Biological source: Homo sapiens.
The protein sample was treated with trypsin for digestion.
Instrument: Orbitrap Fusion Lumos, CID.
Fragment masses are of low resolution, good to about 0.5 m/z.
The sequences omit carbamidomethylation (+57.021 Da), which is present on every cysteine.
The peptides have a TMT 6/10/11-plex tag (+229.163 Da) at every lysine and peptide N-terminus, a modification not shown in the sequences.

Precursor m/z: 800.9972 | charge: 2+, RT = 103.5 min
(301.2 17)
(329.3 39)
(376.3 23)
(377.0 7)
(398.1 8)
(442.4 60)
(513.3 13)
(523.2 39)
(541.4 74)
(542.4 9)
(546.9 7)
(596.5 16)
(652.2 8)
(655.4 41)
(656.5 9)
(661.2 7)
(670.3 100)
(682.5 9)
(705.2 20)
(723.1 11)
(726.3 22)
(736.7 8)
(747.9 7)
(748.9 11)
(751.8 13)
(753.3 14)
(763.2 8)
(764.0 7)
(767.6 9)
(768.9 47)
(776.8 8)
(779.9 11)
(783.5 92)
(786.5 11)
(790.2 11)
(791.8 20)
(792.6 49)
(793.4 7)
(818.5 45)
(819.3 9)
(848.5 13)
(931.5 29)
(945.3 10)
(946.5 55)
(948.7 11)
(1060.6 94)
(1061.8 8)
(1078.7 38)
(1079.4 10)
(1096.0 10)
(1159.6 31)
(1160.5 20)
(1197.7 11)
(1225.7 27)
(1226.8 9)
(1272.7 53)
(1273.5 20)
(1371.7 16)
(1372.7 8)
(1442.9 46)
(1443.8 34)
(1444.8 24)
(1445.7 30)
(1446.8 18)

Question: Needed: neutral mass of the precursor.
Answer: 1599.980 Da, obtained as 2 × (m/z − 1.00728).

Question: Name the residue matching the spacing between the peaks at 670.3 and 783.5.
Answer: Observed difference: 113.2. Matching residue: leucine or isoleucine (L/I). Residue mass: 113.1.

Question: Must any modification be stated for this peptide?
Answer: No.

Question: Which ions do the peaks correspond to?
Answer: y1 +K = 376.3, y2 +F = 523.2, y3 +F = 670.3, y4 +I = 783.5, y5 +Y = 946.5, y6 +N = 1060.6, y7 +V = 1159.6, y8 +L = 1272.7, b1 +V = 329.3, b2 +L = 442.4, b3 +V = 541.4, b4 +N = 655.4, b5 +Y = 818.5, b6 +I = 931.5, b7 +F = 1078.7, b8 +F = 1225.7, a1 = 301.2, a3 = 513.3, a8 = 1197.7, precursor-H2O^2 = 791.8, b3 13C = 542.4, b4 13C = 656.5, b5 13C = 819.3, y6 13C = 1061.8, y7 13C = 1160.5, b8 13C = 1226.8, y8 13C = 1273.5

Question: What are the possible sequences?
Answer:
- VLVNYIFFK, probability 0.99